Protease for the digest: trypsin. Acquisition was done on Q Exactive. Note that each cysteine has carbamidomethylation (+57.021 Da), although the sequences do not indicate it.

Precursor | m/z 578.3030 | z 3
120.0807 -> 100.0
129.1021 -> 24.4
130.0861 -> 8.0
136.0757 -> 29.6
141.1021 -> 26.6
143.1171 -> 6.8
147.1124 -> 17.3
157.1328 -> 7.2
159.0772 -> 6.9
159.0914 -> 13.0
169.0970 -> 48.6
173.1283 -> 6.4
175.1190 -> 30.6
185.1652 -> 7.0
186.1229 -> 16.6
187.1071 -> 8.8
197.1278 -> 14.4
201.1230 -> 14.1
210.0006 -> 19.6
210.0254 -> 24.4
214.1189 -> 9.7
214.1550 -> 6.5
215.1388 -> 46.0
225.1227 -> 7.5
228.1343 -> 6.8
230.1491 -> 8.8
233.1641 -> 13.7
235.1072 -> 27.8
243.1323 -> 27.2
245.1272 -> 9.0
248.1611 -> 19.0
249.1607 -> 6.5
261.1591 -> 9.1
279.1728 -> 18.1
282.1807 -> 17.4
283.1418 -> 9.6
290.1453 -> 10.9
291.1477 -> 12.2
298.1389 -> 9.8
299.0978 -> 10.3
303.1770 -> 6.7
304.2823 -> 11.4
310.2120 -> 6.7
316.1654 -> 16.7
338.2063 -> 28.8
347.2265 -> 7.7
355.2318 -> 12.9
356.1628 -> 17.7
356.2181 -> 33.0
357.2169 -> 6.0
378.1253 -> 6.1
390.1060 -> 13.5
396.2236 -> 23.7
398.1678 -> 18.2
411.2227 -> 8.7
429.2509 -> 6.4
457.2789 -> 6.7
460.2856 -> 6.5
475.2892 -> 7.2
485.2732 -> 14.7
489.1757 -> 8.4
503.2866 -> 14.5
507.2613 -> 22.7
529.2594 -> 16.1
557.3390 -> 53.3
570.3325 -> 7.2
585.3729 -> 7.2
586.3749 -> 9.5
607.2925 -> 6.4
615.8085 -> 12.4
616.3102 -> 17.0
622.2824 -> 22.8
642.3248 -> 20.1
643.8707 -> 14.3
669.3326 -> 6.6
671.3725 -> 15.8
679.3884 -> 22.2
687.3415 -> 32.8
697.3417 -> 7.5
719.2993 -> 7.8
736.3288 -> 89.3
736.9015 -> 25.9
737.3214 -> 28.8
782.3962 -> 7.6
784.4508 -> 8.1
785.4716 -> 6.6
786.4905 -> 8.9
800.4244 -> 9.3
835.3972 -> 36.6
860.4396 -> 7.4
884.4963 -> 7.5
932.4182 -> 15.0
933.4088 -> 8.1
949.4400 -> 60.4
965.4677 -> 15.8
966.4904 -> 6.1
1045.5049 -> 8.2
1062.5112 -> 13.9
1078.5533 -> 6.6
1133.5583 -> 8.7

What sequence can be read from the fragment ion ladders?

Charge 3+ and m/z 578.3030 put the neutral mass of the precursor at 1731.887 Da.

Starting from water plus a proton (19.018), the y series reads from the C-terminus:
y1 147.1124: +128.0946 = K
y2 248.1611: +101.0487 = T
y3 347.2265: +99.0654 = V
y4 507.2613: +160.0348 = C(+57.02)
y5 622.2824: +115.0211 = D
y6 736.3288: +114.0464 = N
y7 835.3972: +99.0684 = V
y8 949.4400: +114.0428 = N
y9 1062.5112: +113.0712 = L/I
y10 1133.5583: +71.0471 = A
Whole peptide (MH+) minus the last y ion: 599.34 = a gap (residues unknown)

The b series goes from the N-terminus, and its starting value is a proton (1.007):
b2 243.1323: +242.1250 = possibly E + L/I, or K + N (order not shown)
b3 356.2181: +113.0858 = L/I
b4 503.2866: +147.0685 = F
b6 671.3725: +168.0859 = possibly A + P (order not shown)
b7 784.4508: +113.0783 = L/I

Joining the ladders at b 503.2866 and y 1133.5583: 97.06 = P

These steps get as far as {242.1250}LFPALNVNDCVTK, leaving the gaps open. Any L could be I.

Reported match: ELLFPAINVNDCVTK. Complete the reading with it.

EL accounts for the 242.1250 gap (calc. 242.127).
The peptide's calculated mass is 1731.887 Da.

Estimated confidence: 99%
Fragment assignments: 120.0807 [F immonium]; 129.1021 [y1-H2O]; 130.0861 [y1-NH3]; 147.1124 [y1]; 215.1388 [a2]; 225.1227 [b2-H2O]; 230.1491 [y2-H2O]; 243.1323 [b2]; 245.1272 [y4-H2O++]; 248.1611 [y2]; 282.1807 [internal-PAI]; 316.1654 [internal-FPA]; 338.2063 [b3-H2O]; 347.2265 [y3]; 356.2181 [b3]; 390.1060 [internal-NDC]; 396.2236 [internal-PAIN]; 429.2509 [internal-LFPA]; 475.2892 [a4]; 485.2732 [b4-H2O]; 489.1757 [internal-VNDC]; 503.2866 [b4]; 507.2613 [y4]; 607.2925 [y11-NH3++]; 615.8085 [y11++]; 616.3102 [y11++ isotope]; 622.2824 [y5]; 671.3725 [b6]; 719.2993 [y6-NH3]; 736.3288 [y6]; 784.4508 [b7]; 835.3972 [y7]; 932.4182 [y8-NH3]; 949.4400 [y8]; 1045.5049 [y9-NH3]; 1062.5112 [y9]; 1133.5583 [y10]